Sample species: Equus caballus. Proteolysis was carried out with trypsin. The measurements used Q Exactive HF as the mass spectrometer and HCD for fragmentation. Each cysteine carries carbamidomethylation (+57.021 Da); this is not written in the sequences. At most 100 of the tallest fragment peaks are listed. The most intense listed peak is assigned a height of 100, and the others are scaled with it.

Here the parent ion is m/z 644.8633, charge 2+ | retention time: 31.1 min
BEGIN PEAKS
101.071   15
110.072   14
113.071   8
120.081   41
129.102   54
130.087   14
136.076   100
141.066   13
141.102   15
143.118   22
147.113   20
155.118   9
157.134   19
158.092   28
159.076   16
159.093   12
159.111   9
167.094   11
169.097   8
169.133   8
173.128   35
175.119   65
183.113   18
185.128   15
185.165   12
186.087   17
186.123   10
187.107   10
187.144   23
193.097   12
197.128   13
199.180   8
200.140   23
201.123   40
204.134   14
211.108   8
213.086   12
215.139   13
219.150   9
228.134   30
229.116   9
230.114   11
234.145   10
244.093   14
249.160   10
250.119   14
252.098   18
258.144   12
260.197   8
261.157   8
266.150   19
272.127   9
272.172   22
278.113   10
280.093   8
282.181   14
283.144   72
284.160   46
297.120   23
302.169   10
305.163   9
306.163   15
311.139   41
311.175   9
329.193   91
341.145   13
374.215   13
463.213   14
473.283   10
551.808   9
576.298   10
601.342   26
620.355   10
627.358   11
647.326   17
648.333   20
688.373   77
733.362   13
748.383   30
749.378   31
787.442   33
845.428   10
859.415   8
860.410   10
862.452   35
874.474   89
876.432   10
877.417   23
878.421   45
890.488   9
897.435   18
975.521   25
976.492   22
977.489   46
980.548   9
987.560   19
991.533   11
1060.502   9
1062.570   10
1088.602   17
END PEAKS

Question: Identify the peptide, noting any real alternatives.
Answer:
#1 LSTLSVSGQQLR (confidence 99%)

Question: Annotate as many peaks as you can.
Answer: 175.119 is y_1 +R, 601.342 is y_5, 688.373 is y_6 +S, 787.442 is y_7 +V, 874.474 is y_8 +S, 987.560 is y_9 +L, 1088.602 is y_10 +T, 201.123 is b_2 +LS, 302.169 is b_3 +T, 158.092 is y_1-NH3, 183.113 is b_2-H2O, 284.160 is b_3-H2O, 173.128 is a_2, 101.071 is immonium Q

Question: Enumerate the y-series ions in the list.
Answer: y1, y5, y6, y7, y8, y9 and y10.

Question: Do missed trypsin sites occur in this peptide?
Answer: No missed sites.

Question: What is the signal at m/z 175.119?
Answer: The peak at m/z 175.119 is y_1: the last residue (R), charge 1+.

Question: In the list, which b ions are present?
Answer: b2 and b3.